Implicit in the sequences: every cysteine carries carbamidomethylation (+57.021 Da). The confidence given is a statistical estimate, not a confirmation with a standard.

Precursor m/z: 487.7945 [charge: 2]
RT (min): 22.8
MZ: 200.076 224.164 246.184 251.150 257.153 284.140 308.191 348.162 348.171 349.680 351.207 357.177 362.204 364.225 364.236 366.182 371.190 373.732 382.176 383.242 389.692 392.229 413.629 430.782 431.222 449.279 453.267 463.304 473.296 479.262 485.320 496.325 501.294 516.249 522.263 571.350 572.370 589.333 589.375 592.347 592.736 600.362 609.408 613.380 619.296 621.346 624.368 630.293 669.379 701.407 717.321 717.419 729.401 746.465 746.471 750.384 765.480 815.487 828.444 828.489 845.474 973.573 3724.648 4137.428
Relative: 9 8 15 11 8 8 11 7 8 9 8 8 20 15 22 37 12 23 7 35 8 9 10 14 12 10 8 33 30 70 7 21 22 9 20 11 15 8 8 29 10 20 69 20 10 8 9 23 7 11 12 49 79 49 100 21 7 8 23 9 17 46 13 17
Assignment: DLHIIHVK 0.99
Mods: none | Calculated mass: 973.5709 Da | Matched intensity: 42% | Bond coverage: 6 of 7 | Measured neutral mass: 973.574 Da
Annotation: 246.184 (y2) | 383.242 (y3) | 496.325 (y4) | 609.408 (y5) | 746.465 (y6) | 373.732 (y6(2+)) | 366.182 (b3) | 479.262 (b4) | 592.347 (b5) | 729.401 (b6) | 828.489 (b7) | 348.171 (b3-18) | 701.407 (a6) | 364.236 (internal LHI) | 463.304 (internal IIHV) | 501.294 (internal HIIH)

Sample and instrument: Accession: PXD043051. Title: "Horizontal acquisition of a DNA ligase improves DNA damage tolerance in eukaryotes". The sample analysed here came from Adineta vaga. Sample conditions: material: whole animal soluble protein extract. Peptides were produced with trypsin as the protease. Measurements were performed with timsTOF Pro as the instrument.